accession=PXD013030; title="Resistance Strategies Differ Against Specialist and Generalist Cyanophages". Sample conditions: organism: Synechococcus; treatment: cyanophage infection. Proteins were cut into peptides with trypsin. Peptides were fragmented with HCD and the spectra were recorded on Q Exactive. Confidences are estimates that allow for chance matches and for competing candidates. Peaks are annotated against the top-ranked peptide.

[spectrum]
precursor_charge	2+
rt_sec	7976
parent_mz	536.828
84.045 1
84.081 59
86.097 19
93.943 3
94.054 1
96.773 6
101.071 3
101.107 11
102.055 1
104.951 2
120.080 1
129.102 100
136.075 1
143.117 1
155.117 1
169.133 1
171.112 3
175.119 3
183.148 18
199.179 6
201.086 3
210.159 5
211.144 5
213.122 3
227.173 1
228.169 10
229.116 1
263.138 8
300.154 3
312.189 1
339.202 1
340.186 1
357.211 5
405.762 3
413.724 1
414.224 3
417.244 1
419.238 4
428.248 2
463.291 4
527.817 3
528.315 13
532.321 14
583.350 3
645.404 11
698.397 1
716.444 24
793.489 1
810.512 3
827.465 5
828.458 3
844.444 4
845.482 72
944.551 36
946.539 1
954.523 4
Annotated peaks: 263.138 y2 | 419.238 y3 | 532.321 y4 | 645.404 y5 | 716.444 y6 | 845.482 y7 | 944.551 y8 | 228.169 b2 | 357.211 b3 | 428.248 b4 | 810.512 b7 | 405.762 b7++ | 827.465 y7-H2O | 828.458 y7-NH3 | 210.159 b2-H2O | 211.144 b2-NH3 | 339.202 b3-H2O | 340.186 b3-NH3 | 793.489 b7-NH3 | 101.107 a1 | 527.817 prec-H2O++ | 528.315 prec-NH3++ | 199.179 int(II-CO) | 201.086 int(EA) | 227.173 int(II) | 229.116 int(VE) | 300.154 int(VEA) | 84.045 immonium E-H2O | 84.081 immonium K-NH3 | 86.097 immonium L/I | 102.055 immonium E | 120.080 immonium F
ID: KVEAIIRPF
ID confidence: 99%
Explained intensity: 66%
Bond coverage: 7 of 8
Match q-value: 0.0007
Precursor neutral mass: 1071.641 Da